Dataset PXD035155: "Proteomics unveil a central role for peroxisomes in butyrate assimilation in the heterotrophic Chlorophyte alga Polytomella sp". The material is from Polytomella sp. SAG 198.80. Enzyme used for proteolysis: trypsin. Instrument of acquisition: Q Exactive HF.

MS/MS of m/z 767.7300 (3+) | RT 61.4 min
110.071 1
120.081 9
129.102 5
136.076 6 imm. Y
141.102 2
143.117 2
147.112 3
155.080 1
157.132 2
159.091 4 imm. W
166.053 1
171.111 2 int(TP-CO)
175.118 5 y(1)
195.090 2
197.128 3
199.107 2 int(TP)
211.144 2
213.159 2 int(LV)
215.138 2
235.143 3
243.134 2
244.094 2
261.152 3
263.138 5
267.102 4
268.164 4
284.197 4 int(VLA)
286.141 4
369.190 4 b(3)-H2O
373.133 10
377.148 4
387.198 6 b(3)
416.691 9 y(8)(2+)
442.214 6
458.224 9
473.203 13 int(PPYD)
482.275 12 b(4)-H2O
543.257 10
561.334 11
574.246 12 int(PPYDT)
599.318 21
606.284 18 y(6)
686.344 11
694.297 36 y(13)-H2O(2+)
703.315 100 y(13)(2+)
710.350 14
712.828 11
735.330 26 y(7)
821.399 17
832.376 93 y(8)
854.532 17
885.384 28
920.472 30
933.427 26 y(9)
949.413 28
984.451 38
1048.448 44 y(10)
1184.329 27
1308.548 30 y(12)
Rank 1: LSWLLVLAPPYDTPEGTSADR, 90%
Modifications: none
Precursor mass error: -0.3 ppm
Explained intensity: 56%
Bond coverage: 9 of 20
Order taken from the database: L1-W3, L4-A8, P10-Y11, G16-D20